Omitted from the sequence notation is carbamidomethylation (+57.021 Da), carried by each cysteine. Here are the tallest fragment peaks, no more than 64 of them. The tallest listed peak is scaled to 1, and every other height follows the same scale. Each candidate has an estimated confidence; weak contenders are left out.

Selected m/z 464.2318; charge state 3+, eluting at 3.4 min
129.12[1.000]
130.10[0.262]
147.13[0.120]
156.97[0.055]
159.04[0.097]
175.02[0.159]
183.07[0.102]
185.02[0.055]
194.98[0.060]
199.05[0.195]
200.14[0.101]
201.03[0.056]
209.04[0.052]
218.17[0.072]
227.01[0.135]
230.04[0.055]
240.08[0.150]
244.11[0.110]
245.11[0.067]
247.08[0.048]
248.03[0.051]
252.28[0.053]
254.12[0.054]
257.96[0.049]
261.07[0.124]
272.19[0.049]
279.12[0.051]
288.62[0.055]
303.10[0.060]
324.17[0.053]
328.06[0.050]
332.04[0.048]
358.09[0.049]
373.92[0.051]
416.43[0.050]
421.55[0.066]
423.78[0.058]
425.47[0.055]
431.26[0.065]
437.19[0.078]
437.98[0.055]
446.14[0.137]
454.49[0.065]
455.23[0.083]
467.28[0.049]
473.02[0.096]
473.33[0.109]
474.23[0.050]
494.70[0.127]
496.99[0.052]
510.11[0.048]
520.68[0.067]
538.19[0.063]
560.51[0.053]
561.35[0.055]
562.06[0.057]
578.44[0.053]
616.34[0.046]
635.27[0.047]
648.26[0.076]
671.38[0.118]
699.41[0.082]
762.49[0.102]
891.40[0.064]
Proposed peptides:
1. ESVSPEDSEKKR (99%)
Modified residues: none
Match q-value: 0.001
Protein match: Replication factor C subunit 1 (RFC1, P35251)
Protein positions: 365-376
Precursor neutral mass: 1389.674 Da
Residues whose order the peaks leave open: E1-S4, D7-E9
Annotation: 175.02 (y1), 199.05 (b2-H2O), 303.10 (y2), 431.26 (y3), 446.14 (y7++), 494.70 (y8++), 762.49 (y6), 891.40 (y7)

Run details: Organism: Homo sapiens. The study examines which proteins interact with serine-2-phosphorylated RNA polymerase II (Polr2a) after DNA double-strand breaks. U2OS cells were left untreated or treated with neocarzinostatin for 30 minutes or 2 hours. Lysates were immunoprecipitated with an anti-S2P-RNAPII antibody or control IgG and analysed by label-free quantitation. Sample conditions: strain: U2OS; material: cell lysate immunoprecipitate; treatment: neocarzinostatin; time: 30 min; antibody: S2P-RNAPII; extract: immunoprecipitation, on-bead digestion. Proteolysis: trypsin. Instrument = Orbitrap Fusion Lumos; fragmentation = HCD. Fragments were measured at unit resolution, so match them within 0.5 m/z.